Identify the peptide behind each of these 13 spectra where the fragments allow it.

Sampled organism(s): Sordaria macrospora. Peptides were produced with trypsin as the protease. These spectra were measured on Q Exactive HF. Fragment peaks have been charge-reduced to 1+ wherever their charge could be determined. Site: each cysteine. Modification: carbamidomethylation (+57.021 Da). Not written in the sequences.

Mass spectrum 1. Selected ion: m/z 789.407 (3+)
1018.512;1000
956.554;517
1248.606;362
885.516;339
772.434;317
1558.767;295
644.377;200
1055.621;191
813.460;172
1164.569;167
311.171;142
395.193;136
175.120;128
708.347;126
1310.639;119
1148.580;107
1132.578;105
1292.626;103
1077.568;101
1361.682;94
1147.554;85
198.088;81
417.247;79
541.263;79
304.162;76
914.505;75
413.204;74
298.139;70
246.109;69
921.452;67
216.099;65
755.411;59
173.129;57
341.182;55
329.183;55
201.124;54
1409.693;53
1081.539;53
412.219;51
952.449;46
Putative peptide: SASIAQVHDTATQVALQNIIER isolated at M+1
Posterior probability: 90%
Modifications: none | Bond coverage: 10 of 21
Interpreted peaks:
- int SI-CO, 173.129
- y1, 175.120
- int SI, 201.124
- b3, 246.109
- y2, 304.162
- int TQV-H2O, 311.171
- int TQV, 329.183
- b4-H2O, 341.182
- b5-H2O, 412.219
- y3, 417.247
- b11++, 541.263
- y5, 644.377
- y6-NH3, 755.411
- y6, 772.434
- y7, 885.516
- y8, 956.554
- y9, 1055.621
- b11, 1081.539
- b12-H2O, 1164.569
- b13-H2O, 1292.626
- b13, 1310.639
- b14, 1409.693

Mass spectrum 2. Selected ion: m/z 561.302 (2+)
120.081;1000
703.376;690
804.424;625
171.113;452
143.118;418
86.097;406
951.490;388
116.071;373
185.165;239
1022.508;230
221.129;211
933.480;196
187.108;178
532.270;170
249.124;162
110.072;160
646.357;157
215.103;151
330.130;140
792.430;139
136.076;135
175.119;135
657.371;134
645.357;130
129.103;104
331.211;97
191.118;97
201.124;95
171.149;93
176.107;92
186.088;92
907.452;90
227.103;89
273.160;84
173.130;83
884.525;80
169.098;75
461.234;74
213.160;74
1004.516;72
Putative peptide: VAFTGS(+27.99)TVVGR
Posterior probability: 55%
Other possibilities: VAFTGST(+27.99)VVGR [35%]
Interpreted peaks (best match):
- immonium F, 120.081
- a2, 143.118
- b2, 171.113
- int TV-CO, 173.130
- y1, 175.119
- int TV, 201.124
- int FT-CO, 221.129
- int FT, 249.124
- y3, 331.211
- y6, 646.357
- y7, 703.376
- y8, 804.424
- y9-H2O, 933.480
- y9, 951.490
- y10-H2O, 1004.516

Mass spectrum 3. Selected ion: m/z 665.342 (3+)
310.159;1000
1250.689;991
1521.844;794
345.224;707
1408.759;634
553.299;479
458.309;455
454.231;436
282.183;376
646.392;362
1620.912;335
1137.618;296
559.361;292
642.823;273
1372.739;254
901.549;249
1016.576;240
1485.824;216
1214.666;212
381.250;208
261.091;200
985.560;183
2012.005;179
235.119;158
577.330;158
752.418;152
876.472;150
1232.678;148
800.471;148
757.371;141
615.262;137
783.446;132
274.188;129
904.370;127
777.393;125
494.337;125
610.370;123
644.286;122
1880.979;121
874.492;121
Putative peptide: MEMVISAPHN(-17.03)GVVSTLAVR
Posterior probability: 70%
Other possibilities: something else [30%]
Interpreted peaks:
- b2, 261.091
- y2, 274.188
- y3, 345.224
- y4, 458.309
- y5, 559.361
- y6, 646.392
- y15++, 752.418
- y9, 901.549
- y12-H2O, 1214.666
- y12, 1232.678
- y14-H2O, 1372.739
- y15-H2O, 1485.824

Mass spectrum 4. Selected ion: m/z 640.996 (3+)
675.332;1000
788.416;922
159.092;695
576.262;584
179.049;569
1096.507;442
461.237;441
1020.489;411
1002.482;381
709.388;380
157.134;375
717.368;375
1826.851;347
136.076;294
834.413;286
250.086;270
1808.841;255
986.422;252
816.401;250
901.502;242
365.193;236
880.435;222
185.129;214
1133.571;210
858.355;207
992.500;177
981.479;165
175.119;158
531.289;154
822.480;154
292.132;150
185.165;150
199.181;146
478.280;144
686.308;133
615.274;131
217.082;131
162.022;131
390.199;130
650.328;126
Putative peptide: LNHIN(+0.98)GPSWLIVDANEK
Posterior probability: 95%
Modifications: deamidation on N5 | Bond coverage: 10 of 16
Interpreted peaks:
- immonium W, 159.092
- b3, 365.193
- y3, 390.199
- y4, 461.237
- b4, 478.280
- y5, 576.262
- b6, 650.328
- y6, 675.332
- y7, 788.416
- b8-H2O, 816.401
- b8, 834.413
- y8, 901.502
- a9, 992.500
- b9-H2O, 1002.482
- b9, 1020.489
- b10, 1133.571

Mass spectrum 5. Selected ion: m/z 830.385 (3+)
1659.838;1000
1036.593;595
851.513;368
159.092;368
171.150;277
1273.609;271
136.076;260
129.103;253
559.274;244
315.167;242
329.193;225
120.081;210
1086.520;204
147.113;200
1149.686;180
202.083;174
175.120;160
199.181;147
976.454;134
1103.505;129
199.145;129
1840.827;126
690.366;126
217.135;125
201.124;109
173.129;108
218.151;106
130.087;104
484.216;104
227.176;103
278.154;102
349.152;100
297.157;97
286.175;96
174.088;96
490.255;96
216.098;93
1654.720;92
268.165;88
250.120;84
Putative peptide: NSLLTGANYTNMTQCESIDDLK isolated at M+1
Posterior probability: 55%
Other possibilities: something else [45%]
Interpreted peaks:
- y1-H2O, 129.103
- y1-NH3, 130.087
- immonium Y, 136.076
- y1, 147.113
- a2, 174.088
- b2, 202.083
- b3-H2O, 297.157
- b3, 315.167
- y4, 490.255
- y6, 690.366

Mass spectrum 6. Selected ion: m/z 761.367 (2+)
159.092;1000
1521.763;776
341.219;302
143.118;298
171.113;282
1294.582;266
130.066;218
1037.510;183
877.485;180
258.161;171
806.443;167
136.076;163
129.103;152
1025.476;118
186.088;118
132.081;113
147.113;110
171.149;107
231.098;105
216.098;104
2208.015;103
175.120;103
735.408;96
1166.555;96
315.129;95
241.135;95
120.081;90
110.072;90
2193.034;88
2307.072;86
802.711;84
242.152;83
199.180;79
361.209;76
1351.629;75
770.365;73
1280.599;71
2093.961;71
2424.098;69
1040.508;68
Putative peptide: AVANECAANFIS(+27.99)VK
Posterior probability: 90%
Modifications: formylation on S12 | Bond coverage: 9 of 13
Interpreted peaks:
- immonium F, 120.081
- y1-H2O, 129.103
- a2, 143.118
- y1, 147.113
- b2, 171.113
- b3, 242.152
- int ANE, 315.129
- y3, 361.209
- y6, 735.408
- y7, 806.443
- y8, 877.485
- y9, 1037.510
- y10, 1166.555
- y11, 1280.599
- y12, 1351.629

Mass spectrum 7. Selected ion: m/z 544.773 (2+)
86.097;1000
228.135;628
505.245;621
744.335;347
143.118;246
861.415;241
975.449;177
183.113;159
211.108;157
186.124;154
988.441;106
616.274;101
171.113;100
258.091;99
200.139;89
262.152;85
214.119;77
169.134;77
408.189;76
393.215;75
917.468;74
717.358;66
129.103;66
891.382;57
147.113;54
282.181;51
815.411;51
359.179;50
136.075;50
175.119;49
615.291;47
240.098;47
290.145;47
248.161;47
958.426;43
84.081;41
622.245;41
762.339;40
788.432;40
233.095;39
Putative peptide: INVT(+27.99)QPCTK
Posterior probability: 90%
Modifications: formylation on T4 | Bond coverage: 7 of 8
Interpreted peaks:
- immonium K-NH3, 84.081
- immonium L/I, 86.097
- y1-H2O, 129.103
- y1, 147.113
- int NV-CO, 186.124
- a2, 200.139
- b2-NH3, 211.108
- int NV, 214.119
- b2, 228.135
- y2, 248.161
- int PC, 258.091
- y3, 408.189
- y4, 505.245
- y5-H2O, 615.291
- y5-NH3, 616.274
- y6-H2O, 744.335
- y6, 762.339
- y7, 861.415
- y8-NH3, 958.426
- y8, 975.449

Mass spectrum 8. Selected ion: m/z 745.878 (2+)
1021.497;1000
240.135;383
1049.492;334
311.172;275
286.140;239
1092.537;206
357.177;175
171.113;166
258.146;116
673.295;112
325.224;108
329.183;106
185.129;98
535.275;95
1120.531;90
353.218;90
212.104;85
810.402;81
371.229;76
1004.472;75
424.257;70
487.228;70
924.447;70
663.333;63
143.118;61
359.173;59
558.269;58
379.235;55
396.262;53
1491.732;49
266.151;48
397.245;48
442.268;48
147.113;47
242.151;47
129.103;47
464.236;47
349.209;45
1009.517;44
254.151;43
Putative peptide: no reliable match

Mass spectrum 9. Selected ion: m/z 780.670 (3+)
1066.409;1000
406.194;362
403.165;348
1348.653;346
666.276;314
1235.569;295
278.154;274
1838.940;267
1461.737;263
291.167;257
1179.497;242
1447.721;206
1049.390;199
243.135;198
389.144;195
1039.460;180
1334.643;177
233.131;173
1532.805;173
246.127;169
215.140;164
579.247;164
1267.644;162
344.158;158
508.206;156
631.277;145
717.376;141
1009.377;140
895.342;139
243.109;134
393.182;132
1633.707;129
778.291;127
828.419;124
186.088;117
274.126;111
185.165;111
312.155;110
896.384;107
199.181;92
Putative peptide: IECIDWTGGQIGNNDSADDMK isolated at M+1
Posterior probability: 98%
Modifications: only the fixed ones | Bond coverage: 12 of 20
Interpreted peaks:
- int GQ, 186.088
- a2, 215.140
- int GGQ, 243.109
- b2, 243.135
- y2, 278.154
- int TGGQ, 344.158
- y3, 393.182
- b3, 403.165
- y4, 508.206
- y5, 579.247
- b5, 631.277
- y6, 666.276
- y8, 895.342
- y9, 1009.377
- y10-NH3, 1049.390
- y10, 1066.409
- y11, 1179.497

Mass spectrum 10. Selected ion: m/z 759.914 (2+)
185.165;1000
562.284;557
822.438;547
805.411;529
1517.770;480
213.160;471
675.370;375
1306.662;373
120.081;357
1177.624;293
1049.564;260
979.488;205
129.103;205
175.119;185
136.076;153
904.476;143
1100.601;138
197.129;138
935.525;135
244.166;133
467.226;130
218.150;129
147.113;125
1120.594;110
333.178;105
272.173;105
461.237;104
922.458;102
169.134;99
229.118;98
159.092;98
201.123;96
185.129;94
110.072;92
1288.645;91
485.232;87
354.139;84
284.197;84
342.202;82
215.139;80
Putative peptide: IVEGANLFITQDAK
Posterior probability: 99%
Modifications: none | Bond coverage: 12 of 13
Interpreted peaks:
- immonium F, 120.081
- y1-H2O, 129.103
- y1, 147.113
- a2, 185.165
- int IT-H2O, 197.129
- y2-NH3, 201.123
- b2, 213.160
- int IT, 215.139
- y2, 218.150
- int VE, 229.118
- y3, 333.178
- b3, 342.202
- y4, 461.237
- y5, 562.284
- y6, 675.370
- y7-NH3, 805.411
- y7, 822.438
- y8, 935.525
- y9, 1049.564
- y10, 1120.594
- y11, 1177.624
- y12-H2O, 1288.645
- y12, 1306.662

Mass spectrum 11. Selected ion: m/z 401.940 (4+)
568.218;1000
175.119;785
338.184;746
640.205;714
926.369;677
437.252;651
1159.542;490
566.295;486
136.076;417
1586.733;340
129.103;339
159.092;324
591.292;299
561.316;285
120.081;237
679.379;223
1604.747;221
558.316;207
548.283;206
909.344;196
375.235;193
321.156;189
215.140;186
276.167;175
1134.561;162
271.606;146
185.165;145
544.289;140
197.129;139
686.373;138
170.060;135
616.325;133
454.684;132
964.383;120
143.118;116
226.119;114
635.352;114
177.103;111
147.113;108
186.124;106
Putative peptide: NFQPDTGKIEVYR, carrying a calcium ion in place of two protons (+37.947 Da) at an undetermined site
Posterior probability: 90%
Interpreted peaks:
- immonium F, 120.081
- immonium Y, 136.076
- y1, 175.119
- int GK, 186.124
- int QP, 226.119
- y2-NH3, 321.156
- y2, 338.184
- y3, 437.252
- b8-H2O++, 454.684
- y4-H2O, 548.283
- y4, 566.295
- b5, 640.205
- y5, 679.379
- b8-NH3, 909.344
- b8, 926.369
- parent, 1604.747

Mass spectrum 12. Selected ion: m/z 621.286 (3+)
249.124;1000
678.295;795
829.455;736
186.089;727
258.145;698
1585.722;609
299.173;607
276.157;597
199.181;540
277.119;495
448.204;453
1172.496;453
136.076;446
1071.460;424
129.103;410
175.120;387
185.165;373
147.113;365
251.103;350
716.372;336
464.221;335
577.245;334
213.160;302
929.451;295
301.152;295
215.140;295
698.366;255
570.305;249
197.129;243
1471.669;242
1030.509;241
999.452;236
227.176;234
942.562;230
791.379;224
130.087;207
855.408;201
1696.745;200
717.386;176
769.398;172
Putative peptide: FENSVITEEITEGDEK + a sodium ion in place of a proton (+21.982 Da) (site open)
Posterior probability: 90%
Interpreted peaks:
- y1-H2O, 129.103
- y1-NH3, 130.087
- y1, 147.113
- int VI-CO, 185.165
- int IT-H2O, 197.129
- int VI, 213.160
- int IT, 215.140
- a2, 249.124
- y2-H2O, 258.145
- y2, 276.157
- b2, 277.119
- int NSV, 301.152
- y4, 448.204
- y5, 577.245
- y6, 678.295
- b9, 1071.460
- y10, 1172.496
- b13, 1471.669
- y14, 1585.722
- y15-H2O, 1696.745

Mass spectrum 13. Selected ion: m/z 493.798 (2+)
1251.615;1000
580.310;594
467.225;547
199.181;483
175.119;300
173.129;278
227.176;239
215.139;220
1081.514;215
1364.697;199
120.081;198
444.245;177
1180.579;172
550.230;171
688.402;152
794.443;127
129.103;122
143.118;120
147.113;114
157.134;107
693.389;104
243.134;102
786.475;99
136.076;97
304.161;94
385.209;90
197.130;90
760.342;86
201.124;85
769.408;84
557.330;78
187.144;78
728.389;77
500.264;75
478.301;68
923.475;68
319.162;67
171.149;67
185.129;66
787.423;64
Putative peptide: none found